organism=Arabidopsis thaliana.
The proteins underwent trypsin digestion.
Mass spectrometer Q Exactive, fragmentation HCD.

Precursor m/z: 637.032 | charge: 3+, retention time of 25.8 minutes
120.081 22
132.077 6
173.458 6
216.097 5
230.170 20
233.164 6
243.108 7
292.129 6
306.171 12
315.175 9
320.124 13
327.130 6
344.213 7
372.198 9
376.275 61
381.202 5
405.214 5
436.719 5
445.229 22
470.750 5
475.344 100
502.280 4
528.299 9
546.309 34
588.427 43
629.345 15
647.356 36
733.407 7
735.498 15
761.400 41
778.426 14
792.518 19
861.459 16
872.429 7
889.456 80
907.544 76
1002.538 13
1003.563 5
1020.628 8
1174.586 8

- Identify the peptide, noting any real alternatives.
  #1 (tmt)-NTTTNQIN(deam)GFIVK(tmt) [0.99]

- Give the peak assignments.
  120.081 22 immonium F
132.077 6 ?
173.458 6 ?
216.097 5 int. TN
230.170 20 tag ion
233.164 6 ?
243.108 7 int. NQ
292.129 6 ?
306.171 12 ?
315.175 9 ?
320.124 13 int. N(deam)GF
327.130 6 ?
344.213 7 b1
372.198 9 ?
376.275 61 y1
381.202 5 ?
405.214 5 ?
436.719 5 ?
445.229 22 ?
470.750 5 ?
475.344 100 y2
502.280 4 ?
528.299 9 b3-H2O
546.309 34 b3
588.427 43 y3
629.345 15 b4-H2O
647.356 36 b4
733.407 7 a5
735.498 15 y4
761.400 41 b5
778.426 14 ?
792.518 19 y5
861.459 16 a6
872.429 7 b6-NH3
889.456 80 b6
907.544 76 y6
1002.538 13 b7
1003.563 5 ?
1020.628 8 y7
1174.586 8 b9

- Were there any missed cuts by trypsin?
  No, none.